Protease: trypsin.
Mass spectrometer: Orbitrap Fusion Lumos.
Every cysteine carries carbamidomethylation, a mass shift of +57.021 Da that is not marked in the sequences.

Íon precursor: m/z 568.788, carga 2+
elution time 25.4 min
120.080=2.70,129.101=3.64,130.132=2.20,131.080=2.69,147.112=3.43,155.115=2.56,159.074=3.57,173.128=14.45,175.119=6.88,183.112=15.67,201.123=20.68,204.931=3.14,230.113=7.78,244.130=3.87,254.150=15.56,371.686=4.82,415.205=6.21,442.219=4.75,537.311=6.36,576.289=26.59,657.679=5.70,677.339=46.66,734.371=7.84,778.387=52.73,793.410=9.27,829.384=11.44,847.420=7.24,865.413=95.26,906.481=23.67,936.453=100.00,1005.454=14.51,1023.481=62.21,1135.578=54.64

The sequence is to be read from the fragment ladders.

The precursor at m/z 568.788 with charge 2+ has a neutral mass of 1135.561 Da.

y ions read from the C-terminal end; the starting point is water plus a proton (19.018):
y1 175.119: +156.101 = R
y? 576.289: +401.170 = residues left unassigned
y? 677.339: +101.050 = T
y? 778.387: +101.048 = T
y? 865.413: +87.026 = S
y? 936.453: +71.040 = A
y? 1023.481: +87.028 = S
Delta mass, final y ion to intact peptide (MH+): 113.09 = L/I

The steps fix LSASTT<401.170>R, where a mass stands for residues that they leave open. Leu and Ile weigh the same, so both are written L.

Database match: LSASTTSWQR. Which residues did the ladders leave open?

SWQ accounts for the 401.170 gap (calc. 401.170).
Calculated mass 1135.562 Da; observed 1135.561 Da.

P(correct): 0.99
Fragment matches: 936.453 [y8], 865.413 [y7], 1023.481 [y9], 778.387 [y6], 677.339 [y5], 576.289 [y4], 201.123 [b2], 183.112 [b2-H2O], 254.150 [b3-H2O], 173.128 [a2], 847.420 [y7-H2O], 175.119 [y1]